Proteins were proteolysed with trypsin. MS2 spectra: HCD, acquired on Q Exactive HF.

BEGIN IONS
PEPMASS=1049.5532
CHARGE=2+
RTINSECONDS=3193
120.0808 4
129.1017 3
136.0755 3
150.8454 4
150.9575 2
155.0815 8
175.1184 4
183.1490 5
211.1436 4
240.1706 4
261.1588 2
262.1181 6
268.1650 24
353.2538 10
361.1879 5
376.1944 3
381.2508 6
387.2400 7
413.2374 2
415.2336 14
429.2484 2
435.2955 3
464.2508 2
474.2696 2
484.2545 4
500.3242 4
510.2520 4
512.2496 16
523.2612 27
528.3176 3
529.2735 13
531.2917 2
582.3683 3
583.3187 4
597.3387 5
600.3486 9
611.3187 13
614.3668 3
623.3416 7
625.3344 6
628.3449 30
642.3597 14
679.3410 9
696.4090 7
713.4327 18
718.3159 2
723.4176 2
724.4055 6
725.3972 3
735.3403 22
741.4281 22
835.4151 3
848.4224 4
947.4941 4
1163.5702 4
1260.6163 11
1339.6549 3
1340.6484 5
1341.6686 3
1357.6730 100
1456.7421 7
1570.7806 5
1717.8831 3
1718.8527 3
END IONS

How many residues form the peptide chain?
Residues: 19.

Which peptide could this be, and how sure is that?
VPGLFNIPPSEVIPDFSNR
Confidence: high

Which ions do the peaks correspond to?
{"y12": 1357.6730, "b6": 628.3449, "y4": 523.2612, "int(PGL)": 268.1650, "b7": 741.4281, "y6": 735.3403, "a7": 713.4327, "int(PGLF)": 415.2336, "int(PGLFNI)": 642.3597, "int(PGLFN)": 529.2735, "b6-NH3": 611.3187, "y11": 1260.6163, "a6": 600.3486, "y12++": 679.3410, "int(PG)": 155.0815, "int(PPSEVI)": 623.3416, "b7-NH3": 724.4055, "int(FN)": 262.1181, "y12-NH3": 1340.6484, "int(IP-CO)": 183.1490, "y7": 848.4224, "F immonium": 120.0808, "y10": 1163.5702, "int(PPSEV)": 510.2520, "y8": 947.4941, "y1": 175.1184, "int(IP)": 211.1436, "y12-H2O": 1339.6549, "y3": 376.1944, "y6-NH3": 718.3159, "int(LF)": 261.1588, "b7-H2O": 723.4176}